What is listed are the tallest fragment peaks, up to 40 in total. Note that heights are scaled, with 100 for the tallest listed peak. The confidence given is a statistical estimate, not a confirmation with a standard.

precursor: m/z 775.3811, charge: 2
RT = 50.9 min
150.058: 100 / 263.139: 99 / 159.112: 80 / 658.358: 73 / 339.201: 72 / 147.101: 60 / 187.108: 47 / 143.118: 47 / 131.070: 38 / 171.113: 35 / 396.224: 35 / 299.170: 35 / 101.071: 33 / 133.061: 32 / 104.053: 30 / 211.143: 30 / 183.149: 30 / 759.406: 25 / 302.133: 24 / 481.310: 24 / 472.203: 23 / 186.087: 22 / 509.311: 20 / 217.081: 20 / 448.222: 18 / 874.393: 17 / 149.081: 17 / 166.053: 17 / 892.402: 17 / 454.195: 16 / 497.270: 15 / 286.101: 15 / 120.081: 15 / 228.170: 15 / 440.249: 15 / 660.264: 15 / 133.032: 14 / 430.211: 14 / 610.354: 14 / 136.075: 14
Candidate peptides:
#1 SVDTSMGLTPLQGLM | 0.99
Chemical formula: C65H112N16O23S2
Calculated monoisotopic mass: 1548.7528 Da
Backbone bonds with an ion: 7 of 14
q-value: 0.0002
Measured neutral mass: 1548.748 Da
Peptide ends: one end was not made by the enzyme
Order taken from the database: S1-V2, T4-L8, P10-L11, Q12-G13
Fragment assignments: 101.071 imm(Q) | 104.053 imm(M) | 143.118 internal GL-28 | 150.058 y1 | 159.112 a2 | 171.113 internal GL | 183.149 internal PL-28 | 186.087 internal QG | 187.108 b2 | 211.143 internal PL | 217.081 internal DT | 263.139 y2 | 299.170 internal LQG | 302.133 b3 | 339.201 internal PLQ | 396.224 internal PLQG | 430.211 y4-18 | 440.249 internal TPLQ | 448.222 y4 | 472.203 b5-18 | 509.311 internal PLQGL | 658.358 y6 | 660.264 b7-18 | 759.406 y7 | 874.393 b9-18 | 892.402 b9

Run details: For digestion, trypsin was used. How were the spectra acquired? On Q Exactive HF, using HCD.